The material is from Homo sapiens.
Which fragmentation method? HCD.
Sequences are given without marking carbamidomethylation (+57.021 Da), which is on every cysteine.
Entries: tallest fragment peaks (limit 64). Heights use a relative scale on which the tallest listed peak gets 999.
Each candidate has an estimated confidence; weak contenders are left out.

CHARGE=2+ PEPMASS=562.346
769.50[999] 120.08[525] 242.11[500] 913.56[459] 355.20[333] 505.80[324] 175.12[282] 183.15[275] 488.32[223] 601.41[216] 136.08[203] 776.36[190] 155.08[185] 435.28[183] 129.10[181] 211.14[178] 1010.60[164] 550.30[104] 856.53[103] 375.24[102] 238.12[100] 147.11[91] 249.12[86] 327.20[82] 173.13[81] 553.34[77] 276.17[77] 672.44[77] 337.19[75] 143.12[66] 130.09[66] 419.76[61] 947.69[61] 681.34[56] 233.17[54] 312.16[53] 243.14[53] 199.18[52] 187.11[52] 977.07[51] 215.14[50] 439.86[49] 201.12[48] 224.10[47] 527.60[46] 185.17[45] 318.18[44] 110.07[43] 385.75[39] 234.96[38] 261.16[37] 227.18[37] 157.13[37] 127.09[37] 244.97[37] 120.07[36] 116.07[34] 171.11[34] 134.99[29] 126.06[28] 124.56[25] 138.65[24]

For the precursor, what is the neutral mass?
That works out to 1122.677 Da: (m/z − 1.00728) × 2.

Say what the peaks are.
175.12 [y1+ +R], 375.24 [y3+ +SI], 488.32 [y4+ +I], 601.41 [y5+ +I], 672.44 [y6+ +A], 769.50 [y7+ +P], 856.53 [y8+ +S], 913.56 [y9+ +G], 1010.60 [y10+ +P], 505.80 [y10++], 211.14 [b2+ +IP], 355.20 [b4+ +GS], 419.76 [y8-H2O++], 337.19 [b4-H2O+], 183.15 [a2+], 327.20 [a4+], 553.34 [p-H2O++], 127.09 [int PG-CO], 155.08 [int PG], 173.13 [int IS-CO], 199.18 [int II-CO], 201.12 [int IS], 224.10 [int PGS-H2O], 227.18 [int II], 242.11 [int PGS]

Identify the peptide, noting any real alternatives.
IPGSPAIISIR 0.99

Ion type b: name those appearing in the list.
b2 and b4.